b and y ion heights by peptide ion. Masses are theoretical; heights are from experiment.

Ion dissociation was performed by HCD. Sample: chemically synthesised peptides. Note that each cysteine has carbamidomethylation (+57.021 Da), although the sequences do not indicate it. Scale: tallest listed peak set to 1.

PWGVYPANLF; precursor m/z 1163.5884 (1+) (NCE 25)
284.1393,0.04 [b2]
341.1608,0.07 [b3]
393.2133,0.03 [y3]
440.2292,0.20 [b4]
561.3031,1.00 [y5]
603.2925,0.49 [b5]
700.3453,0.06 [b6]
724.3665,0.41 [y6]
771.3824,0.12 [b7]
880.4564,0.05 [y8]
885.4254,0.16 [b8]
998.5094,0.30 [b9]
1066.5356,0.04 [y9]

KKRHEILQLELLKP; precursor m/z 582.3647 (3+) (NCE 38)
116.0706,0.55 [y1]
129.1022,1.00 [b2²⁺]
244.1656,0.12 [y2]
340.2036,0.02 [b5²⁺]
396.7456,0.07 [b6²⁺]
453.2876,0.10 [b7²⁺]
517.3169,0.29 [b8²⁺]
550.3572,0.04 [b4]
573.8589,0.31 [b9²⁺]
599.3763,0.02 [y5]
638.3802,0.74 [b10²⁺]
679.3998,0.05 [b5]
694.9222,0.33 [b11²⁺]
751.4643,0.10 [b12²⁺]
792.4839,0.09 [b6]
905.5679,0.07 [b7]
1033.6265,0.04 [b8]
1275.7532,0.06 [b10]
1388.8373,0.02 [b11]

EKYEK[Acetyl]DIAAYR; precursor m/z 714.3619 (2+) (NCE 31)
175.1190,0.16 [y1]
258.1448,0.09 [b2]
338.1823,0.12 [y2]
409.2194,0.15 [y3]
421.2082,0.19 [b3]
480.2565,0.29 [y4]
504.2614,0.02 [y8²⁺]
550.2507,0.02 [b4]
585.7931,0.05 [y9²⁺]
593.3406,0.30 [y5]
649.8406,0.19 [y10²⁺]
708.3675,0.40 [y6]
835.3832,0.03 [b6]
878.4730,0.52 [y7]
1007.5156,0.51 [y8]
1170.5790,1.00 [y9]